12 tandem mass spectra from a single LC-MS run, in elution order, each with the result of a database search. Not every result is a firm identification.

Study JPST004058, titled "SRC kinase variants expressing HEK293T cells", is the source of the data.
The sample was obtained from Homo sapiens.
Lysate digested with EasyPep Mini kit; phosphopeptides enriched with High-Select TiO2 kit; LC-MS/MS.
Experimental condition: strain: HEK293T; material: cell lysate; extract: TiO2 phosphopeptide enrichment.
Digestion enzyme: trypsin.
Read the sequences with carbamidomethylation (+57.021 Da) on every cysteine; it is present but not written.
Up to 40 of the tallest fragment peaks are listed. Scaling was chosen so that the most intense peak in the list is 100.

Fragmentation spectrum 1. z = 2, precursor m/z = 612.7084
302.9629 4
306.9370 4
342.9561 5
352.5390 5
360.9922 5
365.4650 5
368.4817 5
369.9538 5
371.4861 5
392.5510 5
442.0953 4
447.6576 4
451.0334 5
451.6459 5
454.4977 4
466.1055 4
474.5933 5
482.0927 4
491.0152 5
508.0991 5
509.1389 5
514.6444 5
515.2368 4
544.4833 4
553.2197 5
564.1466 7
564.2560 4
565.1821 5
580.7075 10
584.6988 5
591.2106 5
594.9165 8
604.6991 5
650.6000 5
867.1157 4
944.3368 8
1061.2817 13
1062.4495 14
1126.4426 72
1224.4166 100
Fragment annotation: nothing assigned
Leading candidate: unidentified

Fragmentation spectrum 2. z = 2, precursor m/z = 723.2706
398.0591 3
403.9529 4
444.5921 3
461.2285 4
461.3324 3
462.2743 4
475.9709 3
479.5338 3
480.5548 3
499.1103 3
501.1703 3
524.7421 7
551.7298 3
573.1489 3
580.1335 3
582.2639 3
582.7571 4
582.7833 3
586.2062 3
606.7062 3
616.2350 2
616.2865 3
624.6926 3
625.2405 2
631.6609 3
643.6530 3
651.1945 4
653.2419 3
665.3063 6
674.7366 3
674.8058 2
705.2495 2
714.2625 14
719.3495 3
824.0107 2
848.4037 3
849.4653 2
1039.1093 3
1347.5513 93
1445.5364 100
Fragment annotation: nothing assigned
Leading candidate: no reliable match

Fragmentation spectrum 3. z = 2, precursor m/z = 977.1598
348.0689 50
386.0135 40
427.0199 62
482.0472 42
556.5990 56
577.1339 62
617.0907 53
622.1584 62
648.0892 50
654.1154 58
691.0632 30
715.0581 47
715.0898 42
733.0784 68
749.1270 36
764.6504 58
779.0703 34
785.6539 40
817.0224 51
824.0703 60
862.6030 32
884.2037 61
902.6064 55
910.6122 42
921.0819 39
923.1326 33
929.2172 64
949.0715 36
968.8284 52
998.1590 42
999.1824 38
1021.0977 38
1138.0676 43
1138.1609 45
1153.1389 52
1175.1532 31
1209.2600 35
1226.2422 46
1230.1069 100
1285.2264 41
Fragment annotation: nothing assigned
Leading candidate: no peptide assigned

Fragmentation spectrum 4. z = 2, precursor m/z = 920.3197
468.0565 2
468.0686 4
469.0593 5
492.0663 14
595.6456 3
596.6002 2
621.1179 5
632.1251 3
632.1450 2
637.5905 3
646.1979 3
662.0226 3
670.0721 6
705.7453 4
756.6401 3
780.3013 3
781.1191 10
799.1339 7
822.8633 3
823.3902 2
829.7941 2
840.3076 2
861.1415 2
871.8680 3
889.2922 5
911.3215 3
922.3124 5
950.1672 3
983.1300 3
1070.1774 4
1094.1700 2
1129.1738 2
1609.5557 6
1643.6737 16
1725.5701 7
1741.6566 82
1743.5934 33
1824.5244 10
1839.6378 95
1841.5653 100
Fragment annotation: nothing assigned
Leading candidate: unassigned

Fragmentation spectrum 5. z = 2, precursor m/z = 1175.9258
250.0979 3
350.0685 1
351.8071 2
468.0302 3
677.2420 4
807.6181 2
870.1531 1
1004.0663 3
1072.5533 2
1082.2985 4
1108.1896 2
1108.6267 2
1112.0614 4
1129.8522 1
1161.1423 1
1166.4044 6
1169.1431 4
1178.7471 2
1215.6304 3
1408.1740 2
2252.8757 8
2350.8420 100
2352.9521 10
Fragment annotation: nothing assigned
Leading candidate: no reliable match

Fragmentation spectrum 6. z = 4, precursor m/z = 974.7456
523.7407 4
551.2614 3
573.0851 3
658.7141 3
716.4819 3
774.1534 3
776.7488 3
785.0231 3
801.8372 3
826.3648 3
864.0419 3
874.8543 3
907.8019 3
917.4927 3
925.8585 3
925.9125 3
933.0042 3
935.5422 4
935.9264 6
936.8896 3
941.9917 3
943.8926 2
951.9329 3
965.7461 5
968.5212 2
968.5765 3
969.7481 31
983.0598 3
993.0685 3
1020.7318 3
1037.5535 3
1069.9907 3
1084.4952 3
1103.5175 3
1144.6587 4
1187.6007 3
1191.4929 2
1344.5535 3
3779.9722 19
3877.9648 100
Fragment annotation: nothing assigned
Leading candidate: no reliable match

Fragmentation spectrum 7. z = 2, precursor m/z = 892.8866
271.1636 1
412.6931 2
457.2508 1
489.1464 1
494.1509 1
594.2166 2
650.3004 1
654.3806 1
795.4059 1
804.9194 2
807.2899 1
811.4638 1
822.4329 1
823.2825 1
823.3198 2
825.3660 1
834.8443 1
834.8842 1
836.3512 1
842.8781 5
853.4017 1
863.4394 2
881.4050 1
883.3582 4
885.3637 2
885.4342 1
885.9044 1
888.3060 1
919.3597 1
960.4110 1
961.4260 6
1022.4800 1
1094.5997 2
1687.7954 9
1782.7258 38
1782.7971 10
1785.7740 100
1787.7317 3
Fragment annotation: nothing assigned
Leading candidate: none found

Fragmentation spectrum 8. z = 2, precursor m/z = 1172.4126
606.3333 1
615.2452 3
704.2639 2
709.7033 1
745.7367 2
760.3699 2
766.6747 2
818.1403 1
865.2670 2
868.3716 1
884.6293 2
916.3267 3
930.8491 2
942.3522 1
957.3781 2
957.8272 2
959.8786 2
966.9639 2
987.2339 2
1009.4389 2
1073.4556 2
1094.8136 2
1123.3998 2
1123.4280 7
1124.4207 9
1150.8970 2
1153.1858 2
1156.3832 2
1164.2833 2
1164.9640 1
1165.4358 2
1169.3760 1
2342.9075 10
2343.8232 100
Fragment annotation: nothing assigned
Leading candidate: no confident match

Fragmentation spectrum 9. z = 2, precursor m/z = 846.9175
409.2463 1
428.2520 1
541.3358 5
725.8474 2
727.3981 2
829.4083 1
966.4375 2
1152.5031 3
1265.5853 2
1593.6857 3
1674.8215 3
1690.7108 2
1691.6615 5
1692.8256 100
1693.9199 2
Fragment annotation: nothing assigned
Leading candidate: no confident match

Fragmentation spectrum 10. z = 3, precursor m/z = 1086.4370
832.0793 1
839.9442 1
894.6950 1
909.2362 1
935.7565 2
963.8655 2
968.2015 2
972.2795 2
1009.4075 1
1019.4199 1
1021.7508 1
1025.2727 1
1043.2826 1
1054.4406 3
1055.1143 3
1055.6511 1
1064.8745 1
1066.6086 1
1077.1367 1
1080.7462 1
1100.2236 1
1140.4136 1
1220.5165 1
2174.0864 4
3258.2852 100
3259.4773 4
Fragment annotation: nothing assigned
Leading candidate: not identified

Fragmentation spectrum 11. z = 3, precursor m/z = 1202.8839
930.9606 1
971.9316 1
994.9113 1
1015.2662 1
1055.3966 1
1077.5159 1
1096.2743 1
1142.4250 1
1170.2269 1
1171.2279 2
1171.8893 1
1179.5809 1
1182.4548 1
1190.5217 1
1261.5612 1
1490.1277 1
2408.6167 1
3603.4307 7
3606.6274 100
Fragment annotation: nothing assigned
Leading candidate: not identified

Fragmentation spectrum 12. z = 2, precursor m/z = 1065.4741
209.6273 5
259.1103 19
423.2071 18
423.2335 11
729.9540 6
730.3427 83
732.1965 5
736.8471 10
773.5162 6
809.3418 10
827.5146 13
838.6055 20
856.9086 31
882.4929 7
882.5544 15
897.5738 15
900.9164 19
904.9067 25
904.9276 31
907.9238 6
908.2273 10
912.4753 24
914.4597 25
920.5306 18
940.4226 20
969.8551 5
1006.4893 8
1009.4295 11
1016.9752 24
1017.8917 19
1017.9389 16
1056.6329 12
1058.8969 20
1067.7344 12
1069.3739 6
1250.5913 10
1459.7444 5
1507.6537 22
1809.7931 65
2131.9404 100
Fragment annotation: 730.3427: b7, 809.3418: y7, 904.9067: y16^2+, 940.4226: y17^2+, 1006.4893: b9, 1009.4295: y9
Leading candidate: YSAPPDVYLDEAPSS(ph)PDVK 0.50; else YSAPPDVYLDEAPS(ph)SPDVK 0.30
The fragments leave the site open.